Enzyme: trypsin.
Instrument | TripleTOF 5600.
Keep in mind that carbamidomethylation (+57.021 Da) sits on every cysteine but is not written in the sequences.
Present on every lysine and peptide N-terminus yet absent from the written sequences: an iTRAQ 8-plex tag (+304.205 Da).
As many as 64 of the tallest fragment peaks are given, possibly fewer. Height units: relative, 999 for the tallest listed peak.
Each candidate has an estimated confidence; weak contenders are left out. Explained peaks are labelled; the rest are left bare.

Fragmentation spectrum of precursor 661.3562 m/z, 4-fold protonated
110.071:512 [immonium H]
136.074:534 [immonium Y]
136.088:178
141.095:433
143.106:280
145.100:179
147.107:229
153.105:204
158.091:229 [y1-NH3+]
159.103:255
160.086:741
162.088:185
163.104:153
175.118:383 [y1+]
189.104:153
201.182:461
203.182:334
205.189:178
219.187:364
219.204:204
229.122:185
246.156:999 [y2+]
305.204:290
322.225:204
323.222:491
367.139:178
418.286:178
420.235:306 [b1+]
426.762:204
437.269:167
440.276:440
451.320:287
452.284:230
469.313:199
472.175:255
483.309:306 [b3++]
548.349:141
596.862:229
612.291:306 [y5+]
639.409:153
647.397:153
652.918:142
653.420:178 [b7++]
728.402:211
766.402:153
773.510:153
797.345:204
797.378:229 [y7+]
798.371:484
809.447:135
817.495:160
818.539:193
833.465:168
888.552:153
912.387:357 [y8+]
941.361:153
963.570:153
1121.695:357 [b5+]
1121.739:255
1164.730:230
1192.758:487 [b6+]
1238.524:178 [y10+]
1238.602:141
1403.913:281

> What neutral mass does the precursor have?
A neutral mass of 2641.396 Da follows from (m/z − 1.00728) × 4.

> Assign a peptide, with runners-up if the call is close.
* DKLVGAIVYYDGQHNDAR (prob. 99%)